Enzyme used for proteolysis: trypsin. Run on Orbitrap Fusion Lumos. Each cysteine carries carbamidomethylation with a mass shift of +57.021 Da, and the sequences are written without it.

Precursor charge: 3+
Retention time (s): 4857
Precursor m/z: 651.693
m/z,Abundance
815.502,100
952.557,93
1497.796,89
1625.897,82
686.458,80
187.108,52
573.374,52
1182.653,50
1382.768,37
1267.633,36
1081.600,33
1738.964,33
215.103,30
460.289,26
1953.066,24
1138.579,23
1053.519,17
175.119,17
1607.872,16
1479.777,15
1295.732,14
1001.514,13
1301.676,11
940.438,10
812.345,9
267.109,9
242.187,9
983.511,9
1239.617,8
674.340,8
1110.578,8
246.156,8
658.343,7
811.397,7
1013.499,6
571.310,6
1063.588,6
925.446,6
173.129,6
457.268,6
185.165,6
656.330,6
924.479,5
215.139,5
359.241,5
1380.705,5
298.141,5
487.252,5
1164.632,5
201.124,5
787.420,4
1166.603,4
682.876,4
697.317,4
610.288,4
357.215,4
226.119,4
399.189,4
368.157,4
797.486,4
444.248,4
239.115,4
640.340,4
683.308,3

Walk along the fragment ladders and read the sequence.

The precursor is at m/z 651.693, its charge is 3+, and its neutral mass is 1952.057 Da.

Here is the y series, read from the C-terminus and starting from water plus a proton (19.018):
y1 175.119: +156.101 = R
y2 246.156: +71.037 = A
y3 359.241: +113.085 = L/I
y4 460.289: +101.048 = T
y5 573.374: +113.085 = L/I
y6 686.458: +113.084 = L/I
y7 815.502: +129.044 = E
y8 952.557: +137.055 = H
y9 1081.600: +129.043 = E
y10 1182.653: +101.053 = T
y11 1295.732: +113.079 = L/I
y12 1382.768: +87.036 = S
y13 1497.796: +115.028 = D
y14 1625.897: +128.101 = K
y15 1738.964: +113.067 = L/I
The whole peptide (MH+) lies 214.10 above the last y ion, matching a gap that could be D + V

With a proton (1.007) as the starting point, the b ladder from the N-terminus reads:
b2 215.103: +214.096 = a gap that could be D + V
b? 571.310: +356.207 = an unassigned stretch
b? 658.343: +87.033 = S
b? 1001.514: +343.171 = an unassigned stretch
b? 1138.579: +137.065 = H
b? 1267.633: +129.054 = E
b? 1380.705: +113.072 = L/I

Reading, N- to C-terminus: [gap 214.096]LKDSLTEHELLTLAR (unresolved stretches are given as masses). L is written for L/I.

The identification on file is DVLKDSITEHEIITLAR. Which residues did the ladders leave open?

214.096 Da is DV, whose residues add up to 214.095.
Its calculated mass is 1952.058 Da, and the precursor gives 1952.057.

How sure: 99%
Peak labels:
* 173.129 = int. SI-CO
* 175.119 = y1
* 187.108 = a2
* 201.124 = int. SI
* 215.103 = b2
* 215.139 = int. IT
* 239.115 = int. EH-CO
* 242.187 = int. LK
* 246.156 = y2
* 267.109 = int. EH
* 357.215 = int. LKD
* 359.241 = y3
* 368.157 = int. TEH
* 444.248 = int. LKDS
* 457.268 = int. EIIT
* 460.289 = y4
* 571.310 = b5
* 573.374 = y5
* 658.343 = b6
* 682.876 = y12-H2O²⁺
* 686.458 = y6
* 797.486 = y7-H2O
* 815.502 = y7
* 952.557 = y8
* 983.511 = b9-H2O
* 1001.514 = b9
* 1063.588 = y9-H2O
* 1081.600 = y9
* 1110.578 = a10
* 1138.579 = b10
* 1164.632 = y10-H2O
* 1182.653 = y10
* 1239.617 = a11
* 1267.633 = b11
* 1295.732 = y11
* 1380.705 = b12
* 1382.768 = y12
* 1479.777 = y13-H2O
* 1497.796 = y13
* 1607.872 = y14-H2O
* 1625.897 = y14
* 1738.964 = y15
* 1953.066 = precursor